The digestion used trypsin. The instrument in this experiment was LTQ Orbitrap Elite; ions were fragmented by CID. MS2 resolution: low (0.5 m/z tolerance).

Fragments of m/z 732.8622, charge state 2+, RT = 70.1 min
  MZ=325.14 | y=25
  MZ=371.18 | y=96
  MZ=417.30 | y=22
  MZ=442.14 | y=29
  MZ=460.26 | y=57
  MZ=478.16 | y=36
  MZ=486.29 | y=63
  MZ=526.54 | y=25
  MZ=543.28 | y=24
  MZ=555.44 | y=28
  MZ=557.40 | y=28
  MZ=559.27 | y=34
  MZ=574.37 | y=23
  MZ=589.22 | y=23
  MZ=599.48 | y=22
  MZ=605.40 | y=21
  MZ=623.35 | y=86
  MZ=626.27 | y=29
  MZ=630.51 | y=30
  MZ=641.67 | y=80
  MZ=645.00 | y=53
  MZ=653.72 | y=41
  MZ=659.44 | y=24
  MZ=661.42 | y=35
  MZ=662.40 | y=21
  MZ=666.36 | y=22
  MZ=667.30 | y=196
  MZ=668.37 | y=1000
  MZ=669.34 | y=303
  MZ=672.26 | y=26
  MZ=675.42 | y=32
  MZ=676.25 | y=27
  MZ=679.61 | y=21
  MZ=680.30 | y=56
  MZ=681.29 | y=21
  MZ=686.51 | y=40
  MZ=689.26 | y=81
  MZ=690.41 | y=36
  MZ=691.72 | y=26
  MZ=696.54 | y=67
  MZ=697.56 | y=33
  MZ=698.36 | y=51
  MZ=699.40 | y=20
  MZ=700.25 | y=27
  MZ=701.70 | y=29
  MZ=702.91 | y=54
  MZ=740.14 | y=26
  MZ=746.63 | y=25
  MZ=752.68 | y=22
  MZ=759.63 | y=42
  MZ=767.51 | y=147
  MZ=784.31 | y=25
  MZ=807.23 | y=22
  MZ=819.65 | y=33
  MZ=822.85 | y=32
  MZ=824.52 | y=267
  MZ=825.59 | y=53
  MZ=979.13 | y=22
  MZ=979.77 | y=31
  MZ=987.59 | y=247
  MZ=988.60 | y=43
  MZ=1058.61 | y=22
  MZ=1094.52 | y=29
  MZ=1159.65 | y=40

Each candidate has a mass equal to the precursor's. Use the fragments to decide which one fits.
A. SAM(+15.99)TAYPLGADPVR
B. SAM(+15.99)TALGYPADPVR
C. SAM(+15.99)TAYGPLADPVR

Choice C (SAM(+15.99)TAYGPLADPVR).

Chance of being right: 0.99
Marked peaks: 371.18 (y3); 460.26 (b5-H2O); 478.16 (b5); 486.29 (y4); 557.40 (y5); 623.35 (b6-H2O); 680.30 (b7-H2O); 681.29 (b7-H2O 13C); 689.26 (y13++); 698.36 (b7); 699.40 (b7 13C); 767.51 (y7); 824.52 (y8); 825.59 (y8 13C); 987.59 (y9); 988.60 (y9 13C); 1058.61 (y10); 1094.52 (b11); 1159.65 (y11)